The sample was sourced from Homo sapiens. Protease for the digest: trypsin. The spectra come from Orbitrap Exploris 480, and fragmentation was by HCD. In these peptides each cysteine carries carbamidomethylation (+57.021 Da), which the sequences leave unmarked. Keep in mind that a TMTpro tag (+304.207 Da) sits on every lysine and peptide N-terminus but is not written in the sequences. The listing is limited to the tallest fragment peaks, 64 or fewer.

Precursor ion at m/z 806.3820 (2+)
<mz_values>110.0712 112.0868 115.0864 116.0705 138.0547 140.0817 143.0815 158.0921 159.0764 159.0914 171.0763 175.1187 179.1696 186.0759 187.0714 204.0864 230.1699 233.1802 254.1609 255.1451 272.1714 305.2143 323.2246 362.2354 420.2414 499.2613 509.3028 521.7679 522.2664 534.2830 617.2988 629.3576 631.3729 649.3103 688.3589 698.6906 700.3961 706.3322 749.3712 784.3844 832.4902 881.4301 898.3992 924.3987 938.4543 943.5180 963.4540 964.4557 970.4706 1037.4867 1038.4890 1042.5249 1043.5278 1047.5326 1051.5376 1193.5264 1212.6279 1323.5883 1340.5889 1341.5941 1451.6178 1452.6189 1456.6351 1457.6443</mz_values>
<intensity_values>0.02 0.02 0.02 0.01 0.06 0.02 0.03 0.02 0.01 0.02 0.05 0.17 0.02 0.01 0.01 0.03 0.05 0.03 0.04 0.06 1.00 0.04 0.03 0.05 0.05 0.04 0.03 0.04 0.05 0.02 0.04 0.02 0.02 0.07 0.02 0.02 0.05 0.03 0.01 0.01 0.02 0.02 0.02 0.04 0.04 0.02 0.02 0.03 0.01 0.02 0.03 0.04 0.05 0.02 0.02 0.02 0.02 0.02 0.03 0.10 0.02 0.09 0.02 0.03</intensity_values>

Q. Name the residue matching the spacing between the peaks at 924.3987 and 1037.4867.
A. The distance between the peaks is 113.0880, which fits the residue mass of leucine or isoleucine (L/I), 113.0841.

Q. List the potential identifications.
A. {"DNDGW[Dioxidation]LTSDPR": "90%"}

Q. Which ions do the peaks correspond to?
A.
- 272.1714: y2
- 175.1187: y1
- 649.3103: b3
- 255.1451: y2-NH3
- 420.2414: b1
- 924.3987: b5
- 305.2143: tag ion
- 254.1609: y2-H2O
- 706.3322: b4
- 1340.5889: b9
- 534.2830: b2
- 112.0868: imm(R-NH3)
- 963.4540: y8
- 1037.4867: b6
- 158.0921: y1-NH3
- 688.3589: y6
- 159.0914: imm(W)

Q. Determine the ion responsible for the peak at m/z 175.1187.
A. mz=175.1187; ion=y1; description=the last residue (R), charge 1+